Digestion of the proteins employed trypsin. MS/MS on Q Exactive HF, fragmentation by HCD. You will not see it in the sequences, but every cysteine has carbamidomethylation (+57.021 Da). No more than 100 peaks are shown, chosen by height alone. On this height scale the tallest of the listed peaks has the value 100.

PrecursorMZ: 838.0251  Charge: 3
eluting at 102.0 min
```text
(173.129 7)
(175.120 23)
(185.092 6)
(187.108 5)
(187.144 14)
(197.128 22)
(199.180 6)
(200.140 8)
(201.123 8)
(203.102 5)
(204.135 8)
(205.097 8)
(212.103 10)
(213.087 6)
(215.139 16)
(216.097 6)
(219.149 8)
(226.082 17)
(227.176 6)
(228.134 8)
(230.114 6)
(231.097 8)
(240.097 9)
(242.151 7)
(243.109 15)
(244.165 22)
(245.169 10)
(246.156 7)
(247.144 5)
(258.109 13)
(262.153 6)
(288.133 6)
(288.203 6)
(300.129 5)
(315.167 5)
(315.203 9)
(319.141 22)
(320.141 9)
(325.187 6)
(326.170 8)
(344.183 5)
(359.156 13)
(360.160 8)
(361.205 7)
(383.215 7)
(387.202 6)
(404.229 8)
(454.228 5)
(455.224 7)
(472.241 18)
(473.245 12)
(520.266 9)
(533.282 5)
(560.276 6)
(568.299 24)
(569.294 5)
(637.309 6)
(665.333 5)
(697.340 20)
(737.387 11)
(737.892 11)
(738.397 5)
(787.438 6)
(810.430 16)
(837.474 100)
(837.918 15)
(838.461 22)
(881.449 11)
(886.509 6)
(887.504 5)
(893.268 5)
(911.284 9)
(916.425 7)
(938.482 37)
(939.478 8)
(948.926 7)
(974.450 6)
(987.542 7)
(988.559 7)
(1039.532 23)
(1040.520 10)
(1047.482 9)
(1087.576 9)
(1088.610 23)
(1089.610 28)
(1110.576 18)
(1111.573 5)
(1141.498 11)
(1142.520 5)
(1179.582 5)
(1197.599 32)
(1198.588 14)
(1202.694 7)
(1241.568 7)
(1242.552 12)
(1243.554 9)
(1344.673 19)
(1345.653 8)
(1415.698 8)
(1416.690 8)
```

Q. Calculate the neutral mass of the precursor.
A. A neutral mass of 2511.053 Da follows from (m/z − 1.00728) × 3.

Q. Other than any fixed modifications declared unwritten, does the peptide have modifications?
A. Yes; oxidation on M4.

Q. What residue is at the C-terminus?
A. Arginine (R)

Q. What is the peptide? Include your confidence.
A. NQGM(ox)CGSCWAFSATGALEGQHAR (0.99)

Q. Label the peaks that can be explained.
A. 175.120 = y1, 212.103 = int ATG-H2O, 226.082 = b2-NH3, 230.114 = int ATG, 242.151 = int GAL, 243.109 = b2, 246.156 = y2, 300.129 = b3, 383.215 = y3, 520.266 = y10(2+), 568.299 = y5, 697.340 = y6, 810.430 = y7, 881.449 = y8, 893.268 = b8-H2O, 911.284 = b8, 916.425 = y17-NH3(2+), 938.482 = y9, 939.478 = y9 isotope, 1039.532 = y10, 1110.576 = y11, 1111.573 = y11 isotope, 1179.582 = y12-H2O, 1197.599 = y12, 1344.673 = y13, 1415.698 = y14, 1416.690 = y14 isotope

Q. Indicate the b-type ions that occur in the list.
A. b2, b3 and b8.

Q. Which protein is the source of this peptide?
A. Cathepsin L-like (cpl-1, O45734, Caenorhabditis elegans), residues 137 to 159.